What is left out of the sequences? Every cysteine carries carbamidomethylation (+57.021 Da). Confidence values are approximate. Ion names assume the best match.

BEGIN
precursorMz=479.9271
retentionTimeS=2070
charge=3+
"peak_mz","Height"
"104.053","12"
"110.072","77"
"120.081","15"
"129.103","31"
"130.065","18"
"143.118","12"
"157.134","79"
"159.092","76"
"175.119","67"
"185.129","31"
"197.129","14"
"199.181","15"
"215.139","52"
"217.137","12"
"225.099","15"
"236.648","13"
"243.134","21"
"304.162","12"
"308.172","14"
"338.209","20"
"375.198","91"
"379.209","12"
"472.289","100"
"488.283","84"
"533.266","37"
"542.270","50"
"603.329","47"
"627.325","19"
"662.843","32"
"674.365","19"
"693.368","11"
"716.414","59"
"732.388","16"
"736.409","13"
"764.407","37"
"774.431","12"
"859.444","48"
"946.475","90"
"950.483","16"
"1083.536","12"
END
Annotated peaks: {"375.20": "y3", "946.48": "y9", "488.28": "y4", "157.13": "a2", "110.07": "H immonium", "159.09": "W immonium", "175.12": "y1", "542.27": "y10++", "859.44": "y8", "533.27": "y10-H2O++", "764.41": "b9", "662.84": "y13++", "185.13": "b2", "627.33": "y12++", "674.37": "y5", "950.48": "b10", "225.10": "int. HS", "308.17": "int. GIH", "736.41": "a9", "1083.54": "y10", "379.21": "int. AGIH", "304.16": "y2", "693.37": "b8"}
Sequence: LAGIHSGGAWLAER - 0.99
Modifications: none
Elemental formula: C64H100N20O18

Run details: The biological material was derived from Burkholderia sp. H5.7(2011). The sample: strain: SRS-46; genome: SAMN08567954; material: cells; treatment: untreated (no uranium); dose: 0 µM uranium; time: 1 day; medium: 4 M medium with 0.04% yeast extract. Proteolysis was carried out with trypsin. The mass spectrometer used for acquisition was Q Exactive.